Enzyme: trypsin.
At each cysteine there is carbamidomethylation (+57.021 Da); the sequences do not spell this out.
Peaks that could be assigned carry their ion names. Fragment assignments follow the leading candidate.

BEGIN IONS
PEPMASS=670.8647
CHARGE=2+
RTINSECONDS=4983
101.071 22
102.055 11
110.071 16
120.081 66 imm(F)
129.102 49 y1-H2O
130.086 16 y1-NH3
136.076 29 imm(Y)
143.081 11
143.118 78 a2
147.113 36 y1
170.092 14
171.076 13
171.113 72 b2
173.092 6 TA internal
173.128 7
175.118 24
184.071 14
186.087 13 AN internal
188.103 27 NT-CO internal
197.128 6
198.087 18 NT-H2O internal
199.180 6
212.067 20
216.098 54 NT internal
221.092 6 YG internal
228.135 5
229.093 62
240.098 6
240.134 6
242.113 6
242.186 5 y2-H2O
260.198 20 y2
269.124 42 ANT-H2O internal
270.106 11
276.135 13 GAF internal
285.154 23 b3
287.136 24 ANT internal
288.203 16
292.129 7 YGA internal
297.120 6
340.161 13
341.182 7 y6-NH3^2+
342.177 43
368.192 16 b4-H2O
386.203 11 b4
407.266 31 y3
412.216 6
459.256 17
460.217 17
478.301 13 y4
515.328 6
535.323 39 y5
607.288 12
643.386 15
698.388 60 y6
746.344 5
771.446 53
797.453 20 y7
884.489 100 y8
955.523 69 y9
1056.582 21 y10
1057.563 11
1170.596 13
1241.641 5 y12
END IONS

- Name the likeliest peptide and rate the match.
  VANTASVYGAFLK
Estimated confidence: high, 99%

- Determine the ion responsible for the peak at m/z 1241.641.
  At m/z 1241.641: y12, corresponding to the last 12 residues (ANTASVYGAFLK), charge 1+.

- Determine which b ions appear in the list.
  b2, b3 and b4.

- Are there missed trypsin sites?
  It has none.